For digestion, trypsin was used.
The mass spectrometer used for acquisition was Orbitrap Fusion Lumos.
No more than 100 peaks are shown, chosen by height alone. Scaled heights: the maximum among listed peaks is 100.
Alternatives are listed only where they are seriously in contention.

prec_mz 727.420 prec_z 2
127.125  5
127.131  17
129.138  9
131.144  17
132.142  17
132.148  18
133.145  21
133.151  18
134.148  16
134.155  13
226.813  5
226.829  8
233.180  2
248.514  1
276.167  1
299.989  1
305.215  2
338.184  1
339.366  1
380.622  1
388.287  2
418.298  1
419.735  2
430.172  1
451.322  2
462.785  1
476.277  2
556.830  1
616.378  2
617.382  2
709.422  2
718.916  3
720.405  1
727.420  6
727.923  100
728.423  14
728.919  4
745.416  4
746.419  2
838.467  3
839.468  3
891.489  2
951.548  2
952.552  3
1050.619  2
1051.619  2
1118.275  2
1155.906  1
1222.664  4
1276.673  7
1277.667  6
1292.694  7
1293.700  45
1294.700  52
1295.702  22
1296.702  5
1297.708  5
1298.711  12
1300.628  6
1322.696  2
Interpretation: K[+304.2071]FEELVQTR
Probability correct: 65%
What each peak is:
m/z 133.145: reporter
m/z 132.148: reporter
m/z 133.151: reporter
m/z 131.144: reporter
m/z 132.142: reporter
m/z 127.131: reporter
m/z 134.148: reporter
m/z 134.155: reporter
m/z 129.138: reporter
m/z 727.420: prec²⁺
m/z 127.125: reporter
m/z 745.416: y6
m/z 839.468: b4 iso1
m/z 838.467: b4
m/z 616.378: y5
m/z 305.215: intact tag
m/z 746.419: y6 iso1
m/z 951.548: b5
m/z 419.735: b4²⁺
m/z 1050.619: b6
m/z 476.277: b5²⁺
m/z 709.422: b3
m/z 276.167: y2